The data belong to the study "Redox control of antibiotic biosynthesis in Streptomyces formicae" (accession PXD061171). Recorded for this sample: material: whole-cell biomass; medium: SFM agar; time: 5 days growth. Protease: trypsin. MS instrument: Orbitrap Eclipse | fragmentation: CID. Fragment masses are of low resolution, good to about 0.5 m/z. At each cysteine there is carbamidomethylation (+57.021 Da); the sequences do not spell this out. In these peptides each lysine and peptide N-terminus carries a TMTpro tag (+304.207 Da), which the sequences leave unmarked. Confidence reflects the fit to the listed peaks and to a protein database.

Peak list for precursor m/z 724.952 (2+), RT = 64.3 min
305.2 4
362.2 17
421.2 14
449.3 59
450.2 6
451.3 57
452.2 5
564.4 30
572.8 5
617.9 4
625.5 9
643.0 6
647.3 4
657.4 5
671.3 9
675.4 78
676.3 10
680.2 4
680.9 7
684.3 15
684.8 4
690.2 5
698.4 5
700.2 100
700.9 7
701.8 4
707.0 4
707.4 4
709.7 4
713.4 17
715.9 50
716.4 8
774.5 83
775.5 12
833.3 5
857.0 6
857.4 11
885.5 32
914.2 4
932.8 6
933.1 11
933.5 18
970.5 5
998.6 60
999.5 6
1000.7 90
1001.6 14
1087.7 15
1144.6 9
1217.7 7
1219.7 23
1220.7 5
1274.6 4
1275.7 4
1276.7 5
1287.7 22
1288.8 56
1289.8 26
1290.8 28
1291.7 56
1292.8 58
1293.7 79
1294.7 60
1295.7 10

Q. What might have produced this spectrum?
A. GSPEPLLK (confident, 99%)

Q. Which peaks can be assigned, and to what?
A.
451.3  y1+
564.4  y2+
774.5  y4+
1000.7  y6+
1087.7  y7+
362.2  b1+
449.3  b2+
675.4  b4+
885.5  b6+
998.6  b7+
657.4  b4-H2O+
421.2  a2+
647.3  a4+
970.5  a7+
715.9  prec-H2O++
450.2  b2+ isotope
452.2  y1+ isotope
676.3  b4+ isotope
775.5  y4+ isotope
999.5  b7+ isotope
1001.6  y6+ isotope

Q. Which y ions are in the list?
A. y1, y2, y4, y6 and y7.